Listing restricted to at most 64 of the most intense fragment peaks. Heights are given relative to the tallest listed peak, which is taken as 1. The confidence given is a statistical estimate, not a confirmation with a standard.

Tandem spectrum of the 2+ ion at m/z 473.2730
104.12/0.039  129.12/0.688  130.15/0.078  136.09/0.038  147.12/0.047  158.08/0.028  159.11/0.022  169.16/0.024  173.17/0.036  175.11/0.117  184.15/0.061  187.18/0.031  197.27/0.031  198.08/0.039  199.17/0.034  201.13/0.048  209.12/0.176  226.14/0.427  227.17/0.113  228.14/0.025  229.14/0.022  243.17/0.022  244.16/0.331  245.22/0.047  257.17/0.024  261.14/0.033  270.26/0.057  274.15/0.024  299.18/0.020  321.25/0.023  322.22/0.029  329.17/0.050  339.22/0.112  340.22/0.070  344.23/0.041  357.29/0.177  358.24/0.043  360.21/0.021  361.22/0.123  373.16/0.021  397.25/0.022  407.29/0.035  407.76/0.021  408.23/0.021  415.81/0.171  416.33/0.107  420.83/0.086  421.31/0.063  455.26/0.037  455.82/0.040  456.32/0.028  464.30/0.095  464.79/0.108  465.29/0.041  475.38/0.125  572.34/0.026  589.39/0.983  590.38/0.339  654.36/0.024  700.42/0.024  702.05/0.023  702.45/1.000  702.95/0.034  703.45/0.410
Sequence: DKIDISVR (very strong)
PTMs: none; Formula: C40H72N12O14; Bond coverage: 6 of 7; Protein: 30S ribosomal protein S9 (Nmar_0425, A9A5C2); Protein positions: 60-67; Organism: Nitrosopumilus maritimus; Neutral mass: 944.531 Da; Residues the ladder does not order: D4-I5
Peak labels:
104.12/0.039[unassigned]  129.12/0.688[unassigned]  130.15/0.078[unassigned]  136.09/0.038[unassigned]  147.12/0.047[unassigned]  158.08/0.028[y1-NH3]  159.11/0.022[unassigned]  169.16/0.024[unassigned]  173.17/0.036[unassigned]  175.11/0.117[y1]  184.15/0.061[unassigned]  187.18/0.031[unassigned]  197.27/0.031[unassigned]  198.08/0.039[unassigned]  199.17/0.034[unassigned]  201.13/0.048[unassigned]  209.12/0.176[unassigned]  226.14/0.427[b2-H2O]  227.17/0.113[unassigned]  228.14/0.025[unassigned]  229.14/0.022[unassigned]  243.17/0.022[unassigned]  244.16/0.331[b2]  245.22/0.047[unassigned]  257.17/0.024[y2-NH3]  261.14/0.033[unassigned]  270.26/0.057[unassigned]  274.15/0.024[y2]  299.18/0.020[unassigned]  321.25/0.023[unassigned]  322.22/0.029[unassigned]  329.17/0.050[a3]  339.22/0.112[b3-H2O]  340.22/0.070[unassigned]  344.23/0.041[y3-NH3]  357.29/0.177[b3]  358.24/0.043[b3 isotope]  360.21/0.021[unassigned]  361.22/0.123[y3]  373.16/0.021[unassigned]  397.25/0.022[unassigned]  407.29/0.035[unassigned]  407.76/0.021[unassigned]  408.23/0.021[unassigned]  415.81/0.171[y7 2+]  416.33/0.107[unassigned]  420.83/0.086[unassigned]  421.31/0.063[unassigned]  455.26/0.037[b4-NH3]  455.82/0.040[unassigned]  456.32/0.028[unassigned]  464.30/0.095[prec-H2O 2+]  464.79/0.108[unassigned]  465.29/0.041[unassigned]  475.38/0.125[unassigned]  572.34/0.026[y5-NH3]  589.39/0.983[y5]  590.38/0.339[y5 isotope]  654.36/0.024[b6-H2O]  700.42/0.024[unassigned]  702.05/0.023[unassigned]  702.45/1.000[y6]  702.95/0.034[unassigned]  703.45/0.410[unassigned]

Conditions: The material is from Nitrosopumilus maritimus SCM1. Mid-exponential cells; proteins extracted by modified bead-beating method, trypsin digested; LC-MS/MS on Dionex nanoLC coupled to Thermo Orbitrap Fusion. Experimental condition: strain: SCM1; material: whole cells; medium: trace metal clean medium with 1 mM ammonia. Proteins were subjected to digestion with trypsin. Analysis was carried out on Orbitrap Fusion. Expect fragment mass errors of up to 0.5 m/z.